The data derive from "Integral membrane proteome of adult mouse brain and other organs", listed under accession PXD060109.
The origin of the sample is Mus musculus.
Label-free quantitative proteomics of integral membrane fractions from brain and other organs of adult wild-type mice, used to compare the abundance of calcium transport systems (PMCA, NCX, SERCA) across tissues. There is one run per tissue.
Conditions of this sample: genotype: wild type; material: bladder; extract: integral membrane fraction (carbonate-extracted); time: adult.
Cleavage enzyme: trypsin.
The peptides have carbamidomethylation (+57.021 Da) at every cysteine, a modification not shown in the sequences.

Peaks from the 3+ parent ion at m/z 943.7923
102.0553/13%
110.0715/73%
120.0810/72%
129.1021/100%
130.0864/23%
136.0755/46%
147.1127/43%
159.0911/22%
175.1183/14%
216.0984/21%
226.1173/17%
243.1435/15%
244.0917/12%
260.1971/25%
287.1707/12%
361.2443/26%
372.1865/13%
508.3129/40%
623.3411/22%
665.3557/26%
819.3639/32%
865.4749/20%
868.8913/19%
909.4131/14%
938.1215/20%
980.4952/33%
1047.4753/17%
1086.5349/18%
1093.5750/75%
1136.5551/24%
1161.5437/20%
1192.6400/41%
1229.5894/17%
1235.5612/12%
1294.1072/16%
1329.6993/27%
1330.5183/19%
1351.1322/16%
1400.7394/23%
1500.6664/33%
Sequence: KNEWTSYYEEVAHVLDEIDFTIK [near certain]
Modified residues: none
Mass error: +0.2 ppm
Explained intensity: 93%
Cleavages seen: 17 of 22
Protein: Aldehyde dehydrogenase, dimeric NADP-preferring (Aldh3a1, P47739)
Protein positions: 54-76
Species: Mus musculus
Precursor neutral mass: 2828.355 Da
Residues the ladder does not order: T5-Y7, Y8-V11
Fragment matches: 147.1127 [y1]; 260.1971 [y2]; 361.2443 [y3]; 508.3129 [y4]; 623.3411 [y5]; 865.4749 [y7]; 980.4952 [y8]; 1093.5750 [y9]; 1192.6400 [y10]; 1329.6993 [y11]; 665.3557 [y11^2+]; 1400.7394 [y12]; 1136.5551 [y19^2+]; 1229.5894 [y20^2+]; 1294.1072 [y21^2+]; 1351.1322 [y22^2+]; 243.1435 [b2]; 372.1865 [b3]; 909.4131 [b7]; 1500.6664 [b12]; 819.3639 [b13^2+]; 868.8913 [b14^2+]; 1047.4753 [b17^2+]; 1161.5437 [b19^2+]; 129.1021 [y1-H2O]; 130.0864 [y1-NH3]; 226.1173 [b2-NH3]; 938.1215 [p-NH3^3+]; 216.0984 [internal-NE-CO]; 244.0917 [internal-NE]; 102.0553 [imm E]; 110.0715 [imm H]; 120.0810 [imm F]; 136.0755 [imm Y]; 159.0911 [imm W]